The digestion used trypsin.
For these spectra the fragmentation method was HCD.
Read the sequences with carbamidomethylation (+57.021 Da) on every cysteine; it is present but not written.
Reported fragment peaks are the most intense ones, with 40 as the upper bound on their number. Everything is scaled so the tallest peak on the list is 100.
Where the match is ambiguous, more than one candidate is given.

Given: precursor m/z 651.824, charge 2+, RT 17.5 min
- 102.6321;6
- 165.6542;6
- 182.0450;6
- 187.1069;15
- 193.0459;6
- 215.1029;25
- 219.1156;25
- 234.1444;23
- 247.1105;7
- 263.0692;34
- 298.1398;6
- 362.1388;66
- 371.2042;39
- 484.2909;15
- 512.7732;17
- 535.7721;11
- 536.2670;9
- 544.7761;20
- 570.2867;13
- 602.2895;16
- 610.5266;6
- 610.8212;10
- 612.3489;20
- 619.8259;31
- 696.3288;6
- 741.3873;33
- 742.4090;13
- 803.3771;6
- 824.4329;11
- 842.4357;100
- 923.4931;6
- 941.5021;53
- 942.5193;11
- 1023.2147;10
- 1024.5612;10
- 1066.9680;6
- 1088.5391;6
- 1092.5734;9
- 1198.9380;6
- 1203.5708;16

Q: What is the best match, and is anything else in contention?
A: VDM(ox)VTEQLHSK (0.99)

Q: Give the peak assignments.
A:
m/z 187.1069: a(2)
m/z 215.1029: b(2)
m/z 219.1156: int M(ox)V-CO
m/z 234.1444: y(2)
m/z 247.1105: int M(ox)V
m/z 263.0692: int DM(ox)
m/z 298.1398: b(3)-CH4SO
m/z 362.1388: b(3)
m/z 371.2042: y(3)
m/z 484.2909: y(4)
m/z 512.7732: y(9)-CH4SO++
m/z 535.7721: y(9)-H2O++
m/z 536.2670: y(9)-NH3++
m/z 544.7761: y(9)++
m/z 570.2867: y(10)-CH4SO++
m/z 602.2895: y(10)++
m/z 612.3489: y(5)
m/z 619.8259: precursor-CH4SO++
m/z 741.3873: y(6)
m/z 824.4329: y(7)-H2O
m/z 842.4357: y(7)
m/z 923.4931: y(8)-H2O
m/z 941.5021: y(8)
m/z 1088.5391: y(9)
m/z 1203.5708: y(10)

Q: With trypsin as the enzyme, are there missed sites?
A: Count: 0.